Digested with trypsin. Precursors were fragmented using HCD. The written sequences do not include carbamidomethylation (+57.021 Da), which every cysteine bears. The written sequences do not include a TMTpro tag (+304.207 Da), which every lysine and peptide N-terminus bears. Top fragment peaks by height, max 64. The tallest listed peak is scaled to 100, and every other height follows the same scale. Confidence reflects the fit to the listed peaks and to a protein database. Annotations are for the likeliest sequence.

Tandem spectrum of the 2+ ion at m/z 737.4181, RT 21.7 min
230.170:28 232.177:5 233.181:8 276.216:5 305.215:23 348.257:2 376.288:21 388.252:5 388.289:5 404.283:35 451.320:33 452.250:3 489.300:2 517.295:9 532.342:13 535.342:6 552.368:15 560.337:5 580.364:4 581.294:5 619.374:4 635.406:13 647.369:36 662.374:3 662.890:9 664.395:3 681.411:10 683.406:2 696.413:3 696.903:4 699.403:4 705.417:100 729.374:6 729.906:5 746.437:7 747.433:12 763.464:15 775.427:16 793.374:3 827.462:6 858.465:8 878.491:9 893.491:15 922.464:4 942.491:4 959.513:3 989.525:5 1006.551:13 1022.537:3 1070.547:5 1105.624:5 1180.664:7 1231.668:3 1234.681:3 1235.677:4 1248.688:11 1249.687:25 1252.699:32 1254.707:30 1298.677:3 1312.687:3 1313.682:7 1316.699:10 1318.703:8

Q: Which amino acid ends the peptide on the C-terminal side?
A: Residue: lysine (K).

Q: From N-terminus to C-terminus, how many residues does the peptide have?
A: 7 residues in total.

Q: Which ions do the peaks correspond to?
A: {"y1": 451.320, "y2": 552.368, "y3": 699.403, "y4": 827.462, "y5": 942.491, "y6": 1070.547, "b1": 404.283, "b2": 532.342, "b3": 647.369, "b4": 775.427, "b5": 922.464, "y2-17": 535.342, "y3-64": 635.406, "y4-64": 763.464, "y5-64": 878.491, "y6-64": 1006.551, "b5-64": 858.465, "b6-64": 959.513, "a1": 376.288, "a3": 619.374, "a4": 747.433, "prec-64(2+)": 705.417, "tag ion": 305.215}

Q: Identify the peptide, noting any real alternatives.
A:
- VQDQM(+15.99)TK, 0.99

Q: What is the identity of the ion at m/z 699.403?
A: For m/z 699.403, the assignment is y3: the last 3 residues (MTK), charge 1+.